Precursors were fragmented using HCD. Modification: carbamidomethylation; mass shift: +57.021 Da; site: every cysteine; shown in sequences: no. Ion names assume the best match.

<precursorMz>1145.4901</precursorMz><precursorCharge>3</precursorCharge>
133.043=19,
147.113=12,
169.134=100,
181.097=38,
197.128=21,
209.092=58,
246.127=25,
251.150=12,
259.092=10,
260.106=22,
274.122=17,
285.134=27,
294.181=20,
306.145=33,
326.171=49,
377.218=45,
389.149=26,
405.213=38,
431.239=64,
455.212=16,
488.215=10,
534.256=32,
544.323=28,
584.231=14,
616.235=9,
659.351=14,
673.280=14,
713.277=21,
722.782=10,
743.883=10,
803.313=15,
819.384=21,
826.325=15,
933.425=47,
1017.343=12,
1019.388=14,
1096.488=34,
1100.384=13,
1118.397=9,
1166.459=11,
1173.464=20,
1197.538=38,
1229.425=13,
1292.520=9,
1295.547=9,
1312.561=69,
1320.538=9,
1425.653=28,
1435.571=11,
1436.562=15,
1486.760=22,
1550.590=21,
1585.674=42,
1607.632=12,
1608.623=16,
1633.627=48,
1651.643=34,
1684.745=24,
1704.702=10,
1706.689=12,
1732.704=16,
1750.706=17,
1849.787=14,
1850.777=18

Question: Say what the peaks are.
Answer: 147.11 y1+ +K | 294.18 y2+ +F | 431.24 y3+ +H | 544.32 y4+ +L | 659.35 y5+ +D | 819.38 y6+ +C | 933.43 y7+ +N | 1096.49 y8+ +Y | 1197.54 y9+ +T | 1312.56 y10+ +D | 1425.65 y11+ +L | 1585.67 y12+ +C | 1684.75 y13+ +V | 209.09 b2+ +[Gln->pyro-Glu]-QP | 306.15 b3+ +P | 405.21 b4+ +V | 534.26 b5+ +E | 1173.46 b10+ | 1320.54 b11+ +F | 1435.57 b12+ +D | 1550.59 b13+ +D | 1651.64 b14+ +T | 826.33 b14++ | 1750.71 b15+ +V | 1849.79 b16+ +V | 1295.55 y10-NH3+ | 1019.39 b9-NH3+ | 1633.63 b14-H2O+ | 1732.70 b15-H2O+ | 181.10 a2+ | 377.22 a4+ | 169.13 internal-PV-CO | 197.13 internal-PV | 246.13 internal-CL-CO | 251.15 internal-LH | 259.09 internal-EE | 260.11 internal-VC | 274.12 internal-CL | 285.13 internal-HF | 326.17 internal-PVE | 389.15 internal-CLD | 455.21 internal-PVEE | 488.22 internal-VCLD | 133.04 C(cam) immonium | 1850.78 b16+ isotope

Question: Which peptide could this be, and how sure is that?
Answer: [Gln->pyro-Glu]-QPPVEEEDEHFDDTVVCLDTYNCDLHFK
Reliability: 99%
Not ruled out: -

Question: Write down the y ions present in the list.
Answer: y1, y2, y3, y4, y5, y6, y7, y8, y9, y10, y11, y12 and y13.

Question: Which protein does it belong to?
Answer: Heterogeneous nuclear ribonucleoprotein U (HNRNPU, Q00839), residues 273 to 300.